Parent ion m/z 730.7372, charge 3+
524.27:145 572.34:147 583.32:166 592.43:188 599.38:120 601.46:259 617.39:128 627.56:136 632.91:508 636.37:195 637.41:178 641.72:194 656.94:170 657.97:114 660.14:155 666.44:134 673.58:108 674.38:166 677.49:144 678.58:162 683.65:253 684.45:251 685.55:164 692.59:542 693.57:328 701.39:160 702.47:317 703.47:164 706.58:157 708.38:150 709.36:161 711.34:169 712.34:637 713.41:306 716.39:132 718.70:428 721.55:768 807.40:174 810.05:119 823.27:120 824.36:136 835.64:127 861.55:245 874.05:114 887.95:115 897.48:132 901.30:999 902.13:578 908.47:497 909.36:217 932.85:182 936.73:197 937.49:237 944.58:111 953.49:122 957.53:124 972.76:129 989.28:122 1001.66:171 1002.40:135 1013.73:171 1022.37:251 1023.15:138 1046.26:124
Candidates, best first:
  AAAALRFPVQGTVTFEDVAVK | 0.99
Mods: none | Chemical formula: C100H160N26O29 | Matched intensity: 21% | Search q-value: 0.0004 | Observed mass: 2189.190 Da | Residues the ladder does not order: L5-F7, P8-V13, F15-V18, A19-K21
What each peak is:
ion	m/z
y11++ or b12-H2O++	583.32
b13-H2O++	632.91
b14++	692.59
b7	701.39
y7	807.40
b17++ or y16-H2O++	887.95
b9 or y16++	897.48
y8	908.47
y8 13C	909.36
b18++	937.49
y17++	953.49
y18++	989.28

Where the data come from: Sample details: run type: standard; material: synthetic tryptic peptide pool. Recorded with CID fragmentation (instrument: Orbitrap Fusion ETD). Fragments were measured at unit resolution, so match them within 0.5 m/z. Source: synthetic peptides.